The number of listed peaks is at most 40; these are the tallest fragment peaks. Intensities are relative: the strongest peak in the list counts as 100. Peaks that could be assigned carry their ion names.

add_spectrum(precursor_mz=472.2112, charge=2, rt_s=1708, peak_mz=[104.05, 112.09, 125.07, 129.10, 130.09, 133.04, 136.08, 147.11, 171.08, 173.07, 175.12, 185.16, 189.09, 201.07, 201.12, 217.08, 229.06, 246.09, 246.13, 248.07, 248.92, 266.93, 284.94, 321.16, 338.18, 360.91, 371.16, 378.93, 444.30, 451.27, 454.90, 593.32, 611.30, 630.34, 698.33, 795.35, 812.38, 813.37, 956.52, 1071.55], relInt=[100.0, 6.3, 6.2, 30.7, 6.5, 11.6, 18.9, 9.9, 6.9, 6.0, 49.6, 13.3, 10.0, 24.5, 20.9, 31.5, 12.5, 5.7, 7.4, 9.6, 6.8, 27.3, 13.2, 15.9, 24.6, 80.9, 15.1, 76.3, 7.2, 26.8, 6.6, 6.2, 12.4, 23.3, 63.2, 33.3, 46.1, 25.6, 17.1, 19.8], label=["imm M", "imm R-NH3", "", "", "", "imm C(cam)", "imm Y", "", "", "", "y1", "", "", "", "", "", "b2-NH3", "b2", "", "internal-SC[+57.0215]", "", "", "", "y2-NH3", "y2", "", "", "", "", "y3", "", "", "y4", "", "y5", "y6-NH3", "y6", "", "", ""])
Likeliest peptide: MNSC[+57.0215]LYR
Probability correct: 0.99
Other candidates: none
Elemental formula: C38H62N12O12S2
Monoisotopic mass: 942.4052 Da
Matched intensity: 47%
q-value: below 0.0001
Order not fixed by the main ion series: none

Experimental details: The sample: material: cell pellet. The digest was prepared with trypsin. These spectra were measured on Q Exactive.